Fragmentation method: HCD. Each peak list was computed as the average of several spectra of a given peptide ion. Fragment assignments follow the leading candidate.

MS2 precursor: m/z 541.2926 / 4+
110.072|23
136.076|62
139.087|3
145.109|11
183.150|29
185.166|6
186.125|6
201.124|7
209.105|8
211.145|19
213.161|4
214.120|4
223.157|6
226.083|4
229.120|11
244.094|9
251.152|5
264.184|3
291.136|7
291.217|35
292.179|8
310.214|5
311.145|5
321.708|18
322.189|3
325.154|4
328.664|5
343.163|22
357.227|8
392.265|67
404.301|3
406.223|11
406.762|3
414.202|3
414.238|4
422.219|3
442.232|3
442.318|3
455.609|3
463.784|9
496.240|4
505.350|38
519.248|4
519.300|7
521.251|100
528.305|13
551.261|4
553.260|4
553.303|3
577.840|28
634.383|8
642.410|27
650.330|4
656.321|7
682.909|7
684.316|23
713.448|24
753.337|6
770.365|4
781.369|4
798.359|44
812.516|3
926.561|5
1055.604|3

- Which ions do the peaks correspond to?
  immonium H = 110.072 | immonium Y = 136.076 | whole tag = 145.109 | internal PL-CO = 183.150 | internal LV-CO = 185.166 | internal NV-CO = 186.125 | internal VE-CO = 201.124 | internal AH = 209.105 | internal PL = 211.145 | internal LV = 213.161 | internal NV = 214.120 | internal HI-CO = 223.157 | internal EN-H2O = 226.083 | internal VE = 229.120 | internal EN = 244.094 | internal HI = 251.152 | a1 = 264.184 | y1 = 291.217 | b1 = 292.179 | internal PLV = 310.214 | y4^2 = 321.708 | internal AHI = 322.189 | internal VEN-H2O = 325.154 | internal VEN = 343.163 | y5^2 = 357.227 | y2 = 392.265 | b2 = 406.223 | y6^2 = 406.762 | internal ENVA = 414.202 | internal NVAH = 422.219 | internal VENV = 442.232 | y11^3 = 455.609 | y7^2 = 463.784 | y3 = 505.350 | y8-H2O^2 = 519.300 | b3 = 521.251 | y8^2 = 528.305 | internal PLVEN = 553.303 | y9^2 = 577.840 | y10^2 = 634.383 | y4 = 642.410 | a4 = 656.321 | y11^2 = 682.909 | b4 = 684.316 | y5 = 713.448 | a5 = 770.365 | b5 = 798.359 | y6 = 812.516 | y7 = 926.561 | y8 = 1055.604

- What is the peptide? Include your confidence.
  (+144.10)-FNDYNPLVENVAHITK(+144.10)
Probability correct: 0.99

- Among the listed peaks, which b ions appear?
  b1, b2, b3, b4 and b5.

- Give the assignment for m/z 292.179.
  mz=292.179; ion=b1; description=the first residue (F), charge 1+

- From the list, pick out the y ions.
  y1, y2, y3, y4, y5, y6, y7, y8, y9, y10 and y11.